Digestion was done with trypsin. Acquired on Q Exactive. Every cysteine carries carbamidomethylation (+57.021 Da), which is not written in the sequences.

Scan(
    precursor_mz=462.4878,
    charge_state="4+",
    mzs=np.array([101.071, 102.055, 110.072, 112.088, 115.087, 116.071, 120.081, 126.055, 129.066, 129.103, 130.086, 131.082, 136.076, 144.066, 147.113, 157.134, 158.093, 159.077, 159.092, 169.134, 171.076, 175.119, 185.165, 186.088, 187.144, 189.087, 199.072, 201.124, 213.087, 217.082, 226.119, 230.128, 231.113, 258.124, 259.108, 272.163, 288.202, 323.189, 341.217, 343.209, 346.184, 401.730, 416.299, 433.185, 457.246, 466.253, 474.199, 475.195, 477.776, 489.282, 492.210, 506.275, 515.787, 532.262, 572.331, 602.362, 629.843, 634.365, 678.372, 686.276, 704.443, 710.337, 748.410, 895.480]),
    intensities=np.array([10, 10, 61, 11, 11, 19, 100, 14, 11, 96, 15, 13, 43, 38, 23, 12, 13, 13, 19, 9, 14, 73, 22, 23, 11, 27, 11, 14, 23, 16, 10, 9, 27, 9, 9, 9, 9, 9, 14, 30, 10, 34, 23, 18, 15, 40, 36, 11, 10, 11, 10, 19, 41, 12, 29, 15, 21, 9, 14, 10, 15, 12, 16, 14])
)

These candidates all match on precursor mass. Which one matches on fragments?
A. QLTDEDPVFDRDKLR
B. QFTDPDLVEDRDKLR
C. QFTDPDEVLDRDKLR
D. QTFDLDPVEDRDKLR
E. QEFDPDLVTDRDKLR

Choice B, QFTDPDLVEDRDKLR. A count of matched b and y ions gives 4 for A, 10 for B, 8 for C, 8 for D and 4 for E.

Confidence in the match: confident
Peaks accounted for:
a1 101.07
immonium E 102.06
immonium R-NH3 112.09
immonium F 120.08
y1-NH3 158.09
y1 175.12
b2-H2O 258.12
b2-NH3 259.11
y2 288.20
y6++ 401.73
y3 416.30
y7-H2O++ 457.25
y7++ 466.25
b4-H2O 474.20
b4 492.21
y8++ 515.79
y9++ 572.33
y10++ 629.84
y11++ 678.37
b6-H2O 686.28